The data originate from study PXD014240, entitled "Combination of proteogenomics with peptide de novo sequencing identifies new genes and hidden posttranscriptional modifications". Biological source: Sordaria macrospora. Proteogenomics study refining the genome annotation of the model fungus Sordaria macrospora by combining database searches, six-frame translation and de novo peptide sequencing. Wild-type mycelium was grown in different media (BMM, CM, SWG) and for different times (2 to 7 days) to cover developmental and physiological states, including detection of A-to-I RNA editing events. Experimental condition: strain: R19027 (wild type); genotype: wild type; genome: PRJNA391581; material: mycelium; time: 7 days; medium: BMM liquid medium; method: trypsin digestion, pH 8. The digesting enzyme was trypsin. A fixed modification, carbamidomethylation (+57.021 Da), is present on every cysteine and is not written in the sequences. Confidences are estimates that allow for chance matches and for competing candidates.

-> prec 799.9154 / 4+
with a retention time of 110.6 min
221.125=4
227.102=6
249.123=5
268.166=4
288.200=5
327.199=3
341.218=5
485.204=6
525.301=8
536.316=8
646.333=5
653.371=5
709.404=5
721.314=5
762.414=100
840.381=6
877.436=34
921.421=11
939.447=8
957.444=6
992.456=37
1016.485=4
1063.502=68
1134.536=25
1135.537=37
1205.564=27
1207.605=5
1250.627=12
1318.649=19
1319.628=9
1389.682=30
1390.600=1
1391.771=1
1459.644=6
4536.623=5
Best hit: ESPENTVTVVAVGPLTNVALAAADDPETFLR
Match probability: 90%
Mods: none
Calculated mass: 3195.6299 Da
Error: +0.8 ppm
Share of listed intensity explained: 77%
Backbone bonds with an ion: 11 of 30
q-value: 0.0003
Precursor neutral mass: 3195.632 Da
Residues the ladder does not order: E1-V9, V10-V18, P26-E27, T28-F29, L30-R31
Annotation: 288.200 (y2), 536.316 (y4), 762.414 (y6), 877.436 (y7), 992.456 (y8), 1063.502 (y9), 1134.536 (y10), 1205.564 (y11), 1318.649 (y12), 1389.682 (y13), 957.444 (b9), 840.381 (b8-H2O), 939.447 (b9-H2O), 221.125 (internal-TF-CO), 227.102 (internal-PE), 249.123 (internal-TF), 268.166 (internal-GPL), 327.199 (internal-VAVG), 525.301 (internal-PLTNV)